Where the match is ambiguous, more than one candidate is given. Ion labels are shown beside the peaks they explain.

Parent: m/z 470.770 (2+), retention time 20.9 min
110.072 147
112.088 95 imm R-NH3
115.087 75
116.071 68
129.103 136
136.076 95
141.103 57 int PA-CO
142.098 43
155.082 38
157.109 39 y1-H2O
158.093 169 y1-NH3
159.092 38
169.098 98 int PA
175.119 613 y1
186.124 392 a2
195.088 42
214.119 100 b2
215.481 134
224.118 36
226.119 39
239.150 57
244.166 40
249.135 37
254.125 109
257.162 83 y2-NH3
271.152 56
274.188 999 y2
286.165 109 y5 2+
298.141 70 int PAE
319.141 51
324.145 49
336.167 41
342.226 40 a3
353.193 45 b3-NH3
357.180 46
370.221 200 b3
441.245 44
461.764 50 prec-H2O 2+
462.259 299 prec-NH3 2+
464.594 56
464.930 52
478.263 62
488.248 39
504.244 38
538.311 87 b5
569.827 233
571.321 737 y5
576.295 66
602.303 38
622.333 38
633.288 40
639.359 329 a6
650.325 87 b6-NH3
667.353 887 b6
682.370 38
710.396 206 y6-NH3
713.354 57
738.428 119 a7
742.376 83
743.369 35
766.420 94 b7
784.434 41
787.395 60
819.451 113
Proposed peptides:
1. NVRPAEVR: 99%
PTMs: none | Formula: C39H69N15O12 | Calculated monoisotopic mass: 939.5250 Da | Explained intensity: 71% | Observed mass: 939.525 Da | Residues the ladder does not order: N1-V2, P4-A5

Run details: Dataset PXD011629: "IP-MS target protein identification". Sample details: material: SDS-PAGE gel band of immunoprecipitate; treatment: immunoprecipitation with monoclonal antibody; extract: antibody pull-down, in-gel digest. The peptides result from digestion with trypsin. The method of fragmentation was HCD.